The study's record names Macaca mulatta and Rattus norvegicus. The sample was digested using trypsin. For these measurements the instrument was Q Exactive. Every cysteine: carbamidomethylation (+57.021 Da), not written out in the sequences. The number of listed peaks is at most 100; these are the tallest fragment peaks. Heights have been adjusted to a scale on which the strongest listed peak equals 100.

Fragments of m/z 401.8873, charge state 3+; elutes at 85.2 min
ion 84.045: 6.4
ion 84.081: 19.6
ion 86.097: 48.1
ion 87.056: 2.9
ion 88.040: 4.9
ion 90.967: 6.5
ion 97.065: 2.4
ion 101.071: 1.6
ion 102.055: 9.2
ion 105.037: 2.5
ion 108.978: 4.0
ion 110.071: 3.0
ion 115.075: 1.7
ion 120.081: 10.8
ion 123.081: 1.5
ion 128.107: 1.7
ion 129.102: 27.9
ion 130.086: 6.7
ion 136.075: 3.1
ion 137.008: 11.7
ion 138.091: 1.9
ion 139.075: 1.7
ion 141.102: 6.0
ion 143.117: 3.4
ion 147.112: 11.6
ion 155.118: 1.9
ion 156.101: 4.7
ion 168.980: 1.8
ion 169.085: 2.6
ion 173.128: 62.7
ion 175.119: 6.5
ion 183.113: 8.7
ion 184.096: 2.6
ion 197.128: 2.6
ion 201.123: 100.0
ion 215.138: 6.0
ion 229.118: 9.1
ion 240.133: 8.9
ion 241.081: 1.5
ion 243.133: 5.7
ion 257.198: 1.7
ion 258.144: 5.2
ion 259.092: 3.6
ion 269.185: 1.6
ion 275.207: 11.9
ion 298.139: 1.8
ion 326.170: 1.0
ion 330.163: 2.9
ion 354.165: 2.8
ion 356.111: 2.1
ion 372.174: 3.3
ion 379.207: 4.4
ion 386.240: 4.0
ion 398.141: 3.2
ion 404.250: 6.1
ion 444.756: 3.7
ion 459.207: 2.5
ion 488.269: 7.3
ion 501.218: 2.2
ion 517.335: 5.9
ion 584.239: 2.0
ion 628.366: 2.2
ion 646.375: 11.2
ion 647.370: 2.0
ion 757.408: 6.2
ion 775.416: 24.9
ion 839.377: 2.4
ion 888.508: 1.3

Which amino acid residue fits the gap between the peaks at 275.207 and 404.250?
Observed difference: 129.043. Matching residue: glutamine (Q) with deamidation. Residue mass: 129.043.

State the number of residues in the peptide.
Number of residues: 10.

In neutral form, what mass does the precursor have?
The calculation (m/z − 1.00728) × 3 returns 1202.640 Da.

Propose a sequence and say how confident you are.
DLSLEEIQ[Deamidated]KK, 0.99

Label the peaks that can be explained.
147.112 → y1
275.207 → y2
404.250 → y3
517.335 → y4
646.375 → y5
775.416 → y6
888.508 → y7
444.756 → y7++
488.269 → y8++
229.118 → b2
129.102 → y1-H2O
130.086 → y1-NH3
257.198 → y2-H2O
386.240 → y3-H2O
628.366 → y5-H2O
757.408 → y6-H2O
379.207 → y6-H2O++
298.139 → b3-H2O
88.040 → a1
201.123 → a2
215.138 → int. LE-CO
241.081 → int. EE-H2O
243.133 → int. LE
258.144 → int. Q[Deamidated]K
259.092 → int. EE
330.163 → int. SLE
354.165 → int. LEE-H2O
372.174 → int. LEE
459.207 → int. SLEE
501.218 → int. EEIQ[Deamidated]
84.045 → immonium E-H2O
84.081 → immonium K-NH3
86.097 → immonium L/I
102.055 → immonium E